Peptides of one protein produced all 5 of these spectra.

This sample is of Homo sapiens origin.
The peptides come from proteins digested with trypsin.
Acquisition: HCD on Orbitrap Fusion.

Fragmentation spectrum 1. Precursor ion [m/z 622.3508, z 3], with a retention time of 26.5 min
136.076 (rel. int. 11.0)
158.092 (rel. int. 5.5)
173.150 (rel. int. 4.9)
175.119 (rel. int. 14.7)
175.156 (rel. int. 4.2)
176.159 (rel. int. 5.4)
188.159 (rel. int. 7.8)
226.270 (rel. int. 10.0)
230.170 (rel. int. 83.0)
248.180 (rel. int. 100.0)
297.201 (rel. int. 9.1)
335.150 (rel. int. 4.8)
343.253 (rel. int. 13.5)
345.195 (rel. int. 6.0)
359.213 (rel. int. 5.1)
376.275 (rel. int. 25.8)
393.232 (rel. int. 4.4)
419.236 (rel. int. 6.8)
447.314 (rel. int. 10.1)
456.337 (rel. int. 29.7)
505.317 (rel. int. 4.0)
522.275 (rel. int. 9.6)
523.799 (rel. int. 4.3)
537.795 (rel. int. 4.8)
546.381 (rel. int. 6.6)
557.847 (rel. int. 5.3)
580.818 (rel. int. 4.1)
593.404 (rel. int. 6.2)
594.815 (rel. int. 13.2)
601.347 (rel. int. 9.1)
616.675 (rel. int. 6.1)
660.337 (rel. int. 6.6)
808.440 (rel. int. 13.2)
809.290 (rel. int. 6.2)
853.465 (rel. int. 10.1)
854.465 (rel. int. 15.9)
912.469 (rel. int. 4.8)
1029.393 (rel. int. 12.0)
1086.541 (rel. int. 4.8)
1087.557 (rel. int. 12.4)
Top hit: [+229.1629]-DK[+229.1629]ENENMVAK[+229.1629] (very strong, 99%)
Annotation: 376.275: y1, 447.314: y2, 546.381: y3, 345.195: b1, 537.795: b5++, 594.815: b6++, 660.337: b7++, 616.675: prec-NH3+++, 230.170: tag ion

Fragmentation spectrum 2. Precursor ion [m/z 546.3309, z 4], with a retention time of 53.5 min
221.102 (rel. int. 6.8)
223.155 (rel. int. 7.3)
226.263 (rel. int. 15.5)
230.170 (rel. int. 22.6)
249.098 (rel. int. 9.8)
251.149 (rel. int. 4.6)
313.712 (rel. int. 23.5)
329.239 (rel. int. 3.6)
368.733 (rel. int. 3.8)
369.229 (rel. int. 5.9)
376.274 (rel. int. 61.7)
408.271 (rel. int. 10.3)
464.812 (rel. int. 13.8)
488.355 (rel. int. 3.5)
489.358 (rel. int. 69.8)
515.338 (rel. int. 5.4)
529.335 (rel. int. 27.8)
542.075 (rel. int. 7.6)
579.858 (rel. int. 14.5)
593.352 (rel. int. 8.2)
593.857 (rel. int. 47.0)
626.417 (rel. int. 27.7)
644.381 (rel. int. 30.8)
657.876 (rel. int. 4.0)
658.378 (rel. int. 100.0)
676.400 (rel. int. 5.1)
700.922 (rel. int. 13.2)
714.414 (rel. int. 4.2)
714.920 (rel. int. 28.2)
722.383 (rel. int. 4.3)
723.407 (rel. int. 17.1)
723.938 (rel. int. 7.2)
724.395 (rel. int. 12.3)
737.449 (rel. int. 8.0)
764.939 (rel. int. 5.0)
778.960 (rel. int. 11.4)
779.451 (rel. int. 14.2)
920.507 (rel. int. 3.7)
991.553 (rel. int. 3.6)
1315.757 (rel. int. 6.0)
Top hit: [+229.1629]-VK[+229.1629]ELEEELQHLK[+229.1629] (very strong, 99%)
Annotation: 376.274: y1, 489.358: y2, 626.417: y3, 313.712: y3++, 329.239: b1, 408.271: b3++, 464.812: b4++, 529.335: b5++, 593.857: b6++, 1315.757: b7, 658.378: b7++, 714.920: b8++, 737.449: y4-NH3, 369.229: y4-NH3++, 542.075: prec-NH3++++, 223.155: internal HL-CO, 251.149: internal HL, 230.170: tag ion

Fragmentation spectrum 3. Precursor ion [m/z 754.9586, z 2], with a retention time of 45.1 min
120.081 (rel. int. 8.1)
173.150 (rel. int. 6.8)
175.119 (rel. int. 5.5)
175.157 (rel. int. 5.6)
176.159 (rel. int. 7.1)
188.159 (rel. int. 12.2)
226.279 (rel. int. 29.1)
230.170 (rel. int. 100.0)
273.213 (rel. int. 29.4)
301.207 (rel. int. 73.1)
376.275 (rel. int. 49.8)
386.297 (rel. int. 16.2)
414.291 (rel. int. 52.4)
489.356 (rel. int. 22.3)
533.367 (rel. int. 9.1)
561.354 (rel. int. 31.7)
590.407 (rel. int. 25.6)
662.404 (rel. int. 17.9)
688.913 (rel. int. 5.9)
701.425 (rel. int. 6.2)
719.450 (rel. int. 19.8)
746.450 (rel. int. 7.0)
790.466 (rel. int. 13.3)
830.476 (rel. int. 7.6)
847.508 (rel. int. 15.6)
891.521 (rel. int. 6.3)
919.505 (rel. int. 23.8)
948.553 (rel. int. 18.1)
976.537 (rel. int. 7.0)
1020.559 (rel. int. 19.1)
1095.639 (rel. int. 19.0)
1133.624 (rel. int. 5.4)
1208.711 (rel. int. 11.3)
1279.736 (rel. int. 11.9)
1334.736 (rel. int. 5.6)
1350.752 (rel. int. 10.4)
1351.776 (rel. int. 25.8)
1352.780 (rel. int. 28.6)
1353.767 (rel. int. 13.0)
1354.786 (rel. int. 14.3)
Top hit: [+229.1629]-AIFTQETIK[+229.1629] (very strong, 99%)
Annotation: 376.275: y1, 489.356: y2, 590.407: y3, 719.450: y4, 847.508: y5, 948.553: y6, 1208.711: y8, 301.207: b1, 414.291: b2, 561.354: b3, 662.404: b4, 790.466: b5, 919.505: b6, 1020.559: b7, 1133.624: b8, 830.476: y5-NH3, 273.213: a1, 386.297: a2, 533.367: a3, 746.450: prec-NH3++, 120.081: imm. F, 230.170: tag ion

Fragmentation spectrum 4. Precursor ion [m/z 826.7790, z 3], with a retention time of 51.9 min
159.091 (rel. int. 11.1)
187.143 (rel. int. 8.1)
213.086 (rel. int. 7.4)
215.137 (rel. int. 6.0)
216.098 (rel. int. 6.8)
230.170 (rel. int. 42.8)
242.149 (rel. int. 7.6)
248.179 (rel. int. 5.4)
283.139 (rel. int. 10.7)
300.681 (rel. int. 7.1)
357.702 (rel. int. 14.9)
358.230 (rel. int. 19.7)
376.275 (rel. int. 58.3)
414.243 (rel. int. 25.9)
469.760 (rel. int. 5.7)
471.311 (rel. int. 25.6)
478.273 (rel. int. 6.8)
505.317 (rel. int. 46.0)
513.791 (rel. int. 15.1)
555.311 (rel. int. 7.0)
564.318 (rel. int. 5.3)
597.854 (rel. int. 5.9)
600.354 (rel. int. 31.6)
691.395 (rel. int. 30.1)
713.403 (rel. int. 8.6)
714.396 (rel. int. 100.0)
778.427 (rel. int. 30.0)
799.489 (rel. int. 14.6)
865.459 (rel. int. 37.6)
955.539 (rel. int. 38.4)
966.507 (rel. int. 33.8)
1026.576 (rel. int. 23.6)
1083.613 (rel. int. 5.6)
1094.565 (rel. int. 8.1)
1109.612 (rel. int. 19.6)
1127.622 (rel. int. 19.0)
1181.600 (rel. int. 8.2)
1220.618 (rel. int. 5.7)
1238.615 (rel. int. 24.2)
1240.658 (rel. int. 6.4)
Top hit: [+229.1629]-QIENLQATLGSQTSSWEK[+229.1629] (very strong, 99%)
Annotation: 376.275: y1, 505.317: y2, 691.395: y3, 778.427: y4, 865.459: y5, 966.507: y6, 1094.565: y7, 1181.600: y8, 1238.615: y9, 358.230: b1, 471.311: b2, 600.354: b3, 714.396: b4, 955.539: b6, 1026.576: b7, 1127.622: b8, 1220.618: y9-H2O, 1109.612: b8-H2O, 187.143: internal TL-CO, 215.137: internal TL, 216.098: internal SQ, 242.149: internal LQ, 159.091: imm. W, 230.170: tag ion

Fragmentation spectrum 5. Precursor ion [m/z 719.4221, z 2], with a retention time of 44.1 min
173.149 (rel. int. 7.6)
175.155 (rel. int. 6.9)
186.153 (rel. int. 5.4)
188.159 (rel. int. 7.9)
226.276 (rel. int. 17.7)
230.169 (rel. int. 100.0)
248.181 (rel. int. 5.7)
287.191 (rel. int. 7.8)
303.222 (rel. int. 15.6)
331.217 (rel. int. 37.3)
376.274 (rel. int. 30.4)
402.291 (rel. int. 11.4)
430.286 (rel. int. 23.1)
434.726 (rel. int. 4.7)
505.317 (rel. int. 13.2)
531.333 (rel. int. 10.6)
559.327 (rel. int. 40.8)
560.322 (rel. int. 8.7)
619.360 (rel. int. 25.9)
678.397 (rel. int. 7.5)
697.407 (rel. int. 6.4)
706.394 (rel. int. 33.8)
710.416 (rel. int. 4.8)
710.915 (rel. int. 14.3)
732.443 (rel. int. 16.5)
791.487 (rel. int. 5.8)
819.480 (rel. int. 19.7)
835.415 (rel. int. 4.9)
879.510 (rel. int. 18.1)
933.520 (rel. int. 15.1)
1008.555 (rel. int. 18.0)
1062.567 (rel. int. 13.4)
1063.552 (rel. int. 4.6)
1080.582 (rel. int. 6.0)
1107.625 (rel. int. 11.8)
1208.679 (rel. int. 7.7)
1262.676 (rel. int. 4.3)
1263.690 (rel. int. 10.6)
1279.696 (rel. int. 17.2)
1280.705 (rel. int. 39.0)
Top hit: [+229.1629]-TVEFLNEK[+229.1629] (very strong, 99%)
Annotation: 376.274: y1, 505.317: y2, 619.360: y3, 732.443: y4, 879.510: y5, 1008.555: y6, 1107.625: y7, 331.217: b1, 430.286: b2, 559.327: b3, 706.394: b4, 819.480: b5, 933.520: b6, 1062.567: b7, 303.222: a1, 402.291: a2, 531.333: a3, 678.397: a4, 791.487: a5, 710.416: prec-H2O++, 230.169: tag ion

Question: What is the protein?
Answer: TATA element modulatory factor (TMF1, P82094).

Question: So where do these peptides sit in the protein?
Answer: TVEFLNEK (450-457), DKENENMVAK (583-592), VKELEEELQHLK (597-608), QIENLQATLGSQTSSWEK (774-791), AIFTQETIK (909-917).

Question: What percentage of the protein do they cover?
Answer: The sequence coverage is 57 of 1093 residues, equal to 5%.